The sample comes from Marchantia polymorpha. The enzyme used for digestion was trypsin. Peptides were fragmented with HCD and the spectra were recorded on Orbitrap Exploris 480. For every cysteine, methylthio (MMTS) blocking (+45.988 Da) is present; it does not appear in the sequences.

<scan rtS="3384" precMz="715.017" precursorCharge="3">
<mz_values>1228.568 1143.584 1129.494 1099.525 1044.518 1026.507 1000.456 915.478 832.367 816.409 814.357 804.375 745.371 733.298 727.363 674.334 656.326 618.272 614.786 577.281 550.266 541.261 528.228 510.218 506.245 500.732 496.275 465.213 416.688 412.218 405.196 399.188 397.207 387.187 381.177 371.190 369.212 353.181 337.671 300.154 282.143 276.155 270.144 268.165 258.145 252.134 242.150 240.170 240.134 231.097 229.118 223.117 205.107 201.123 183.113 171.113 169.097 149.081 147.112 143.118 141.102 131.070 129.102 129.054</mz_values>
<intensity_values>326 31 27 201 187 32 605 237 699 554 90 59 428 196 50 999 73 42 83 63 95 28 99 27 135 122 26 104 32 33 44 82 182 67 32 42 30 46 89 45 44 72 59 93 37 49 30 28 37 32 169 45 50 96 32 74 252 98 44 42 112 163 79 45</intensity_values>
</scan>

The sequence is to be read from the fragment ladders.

The neutral mass is 2142.029 Da for the 3+ precursor at m/z 715.017.

We read the y series from the C-terminus, starting from water plus a proton (19.018):
y1 147.112: +128.094 = K
y2 276.155: +129.043 = E
y3 405.196: +129.041 = E
y4 506.245: +101.049 = T
y5 577.281: +71.036 = A
y6 674.334: +97.053 = P
y7 745.371: +71.037 = A
y8 816.409: +71.038 = A
y9 915.478: +99.069 = V
y10 1044.518: +129.040 = E
y11 1143.584: +99.066 = V
What remains between the final y ion and the whole peptide (MH+)? 999.45 = a gap, not read here

b series, read from the N-terminus, starting from a proton (1.007):
b? 618.272: +617.265 = a gap, not read here
b? 733.298: +115.026 = D
b? 832.367: +99.069 = V
b? 1000.456: +168.089 = a gap that fits A + P (order open)
b? 1099.525: +99.069 = V
b? 1228.568: +129.043 = E

What the steps support is (617.265 Da)DV(168.089 Da)VEVAAPATEEK; they leave the rest open.

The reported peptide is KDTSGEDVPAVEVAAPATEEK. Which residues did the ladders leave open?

617.265: KDTSGE, 617.266 by calculation
168.089: PA, 168.090 by calculation
Whole peptide: calculated 2142.033 Da, measured 2142.029.

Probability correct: 99%
Annotated peaks: 147.11 [y1], 276.16 [y2], 405.20 [y3], 506.25 [y4], 577.28 [y5], 674.33 [y6], 337.67 [y6 2+], 745.37 [y7], 816.41 [y8], 915.48 [y9], 1044.52 [y10], 1143.58 [y11], 618.27 [b6], 733.30 [b7], 832.37 [b8], 416.69 [b8 2+], 465.21 [b9 2+], 1000.46 [b10], 500.73 [b10 2+], 1099.53 [b11], 550.27 [b11 2+], 1228.57 [b12], 614.79 [b12 2+], 129.10 [y1-H2O], 258.15 [y2-H2O], 387.19 [y3-H2O], 656.33 [y6-H2O], 727.36 [y7-H2O], 1026.51 [y10-H2O], 814.36 [b8-H2O], 541.26 [b11-H2O 2+], 804.38 [a8], 141.10 [int. PA-CO], 143.12 [int. AV-CO], 169.10 [int. PA], 171.11 [int. AV], 201.12 [int. VE-CO], 229.12 [int. VE], 231.10 [int. TE], 240.13 [int. AAP], 242.15 [int. VAA], 252.13 [int. PAT-H2O], 268.17 [int. VPA], 270.14 [int. PAT], 282.14 [int. AVE-H2O], 300.15 [int. AVE], 371.19 [int. EVAA], 397.21 [int. PAVE], 399.19 [int. PATE], 496.28 [int. PAVEV], 528.23 [int. PATEE]